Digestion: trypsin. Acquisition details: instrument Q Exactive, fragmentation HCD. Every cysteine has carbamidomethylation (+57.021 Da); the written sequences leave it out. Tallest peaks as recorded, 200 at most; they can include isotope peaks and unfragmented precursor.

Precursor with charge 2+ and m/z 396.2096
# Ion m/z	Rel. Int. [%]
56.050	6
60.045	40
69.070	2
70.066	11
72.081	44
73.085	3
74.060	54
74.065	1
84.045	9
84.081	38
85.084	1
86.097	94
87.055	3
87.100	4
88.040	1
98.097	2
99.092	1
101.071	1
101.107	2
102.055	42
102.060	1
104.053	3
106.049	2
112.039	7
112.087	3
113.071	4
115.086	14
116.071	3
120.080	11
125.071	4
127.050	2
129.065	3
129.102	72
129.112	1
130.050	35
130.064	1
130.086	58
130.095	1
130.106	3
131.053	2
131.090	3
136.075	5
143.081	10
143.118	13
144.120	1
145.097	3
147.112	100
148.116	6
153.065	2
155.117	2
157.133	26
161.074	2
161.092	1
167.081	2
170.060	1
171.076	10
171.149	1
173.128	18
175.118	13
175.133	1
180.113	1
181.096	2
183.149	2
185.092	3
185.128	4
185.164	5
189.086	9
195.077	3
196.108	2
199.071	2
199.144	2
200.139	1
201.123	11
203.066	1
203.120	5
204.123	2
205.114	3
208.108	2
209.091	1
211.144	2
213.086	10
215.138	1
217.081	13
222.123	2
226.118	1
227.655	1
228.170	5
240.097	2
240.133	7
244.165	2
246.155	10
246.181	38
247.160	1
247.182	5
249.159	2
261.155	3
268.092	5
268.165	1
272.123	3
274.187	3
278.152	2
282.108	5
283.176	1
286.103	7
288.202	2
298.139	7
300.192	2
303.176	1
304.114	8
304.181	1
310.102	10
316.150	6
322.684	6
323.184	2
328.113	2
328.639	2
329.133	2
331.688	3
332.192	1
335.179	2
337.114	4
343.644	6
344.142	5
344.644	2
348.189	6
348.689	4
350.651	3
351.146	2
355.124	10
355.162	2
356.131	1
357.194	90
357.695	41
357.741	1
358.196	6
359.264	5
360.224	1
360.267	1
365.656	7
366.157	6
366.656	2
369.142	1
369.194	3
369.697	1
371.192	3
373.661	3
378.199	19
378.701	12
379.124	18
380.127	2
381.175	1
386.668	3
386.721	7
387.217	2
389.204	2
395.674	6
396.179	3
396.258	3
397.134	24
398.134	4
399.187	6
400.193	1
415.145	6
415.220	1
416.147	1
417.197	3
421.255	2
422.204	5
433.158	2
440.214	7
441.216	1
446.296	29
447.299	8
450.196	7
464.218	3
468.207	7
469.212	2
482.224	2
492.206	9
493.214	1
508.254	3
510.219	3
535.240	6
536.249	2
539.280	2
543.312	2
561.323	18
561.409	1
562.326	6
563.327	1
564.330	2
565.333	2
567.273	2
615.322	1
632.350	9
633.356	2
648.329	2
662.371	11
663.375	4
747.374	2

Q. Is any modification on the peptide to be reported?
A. Yes, report acetylation on the N-terminus.

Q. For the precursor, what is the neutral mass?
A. 790.405 Da, obtained as 2 × (m/z − 1.00728).

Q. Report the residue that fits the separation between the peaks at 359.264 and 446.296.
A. The step is 87.032; serine (S) has residue mass 87.032 and matches it.

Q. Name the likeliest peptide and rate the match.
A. (ac)-STDSIVK, probability 99%

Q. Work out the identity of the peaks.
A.
m/z 147.112: y1
m/z 246.181: y2
m/z 359.264: y3
m/z 446.296: y4
m/z 561.323: y5
m/z 662.371: y6
m/z 331.688: y6 2+
m/z 130.050: b1
m/z 433.158: b4
m/z 129.102: y1-H2O
m/z 130.086: y1-NH3
m/z 228.170: y2-H2O
m/z 215.138: y4-NH3 2+
m/z 543.312: y5-H2O
m/z 322.684: y6-H2O 2+
m/z 213.086: b2-H2O
m/z 328.113: b3-H2O
m/z 415.145: b4-H2O
m/z 102.055: a1
m/z 286.103: internal TDS-H2O
m/z 298.139: internal DSI-H2O
m/z 300.192: internal SIV
m/z 304.114: internal TDS
m/z 316.150: internal DSI
m/z 415.220: internal DSIV
m/z 417.197: internal TDSI
m/z 60.045: imm. S
m/z 72.081: imm. V
m/z 74.060: imm. T
m/z 84.081: imm. K-NH3
m/z 86.097: imm. L/I
m/z 88.040: imm. D
m/z 101.107: imm. K
m/z 73.085: imm. V isotope
m/z 85.084: imm. K-NH3 isotope
m/z 87.100: imm. L/I isotope
m/z 148.116: y1 isotope
m/z 247.182: y2 isotope
m/z 323.184: y6-H2O 2+ isotope
m/z 332.192: y6 2+ isotope
m/z 360.267: y3 isotope
m/z 416.147: b4-H2O isotope
m/z 447.299: y4 isotope
m/z 562.326: y5 isotope
m/z 563.327: y5 2nd isotope
m/z 663.375: y6 isotope

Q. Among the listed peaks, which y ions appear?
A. y1, y2, y3, y4, y5 and y6.

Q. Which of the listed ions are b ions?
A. b1 and b4.

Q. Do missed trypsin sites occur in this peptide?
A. None were missed.

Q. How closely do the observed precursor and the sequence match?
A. The calculated m/z equals 396.2109; accordingly, the error equals -3.3 ppm.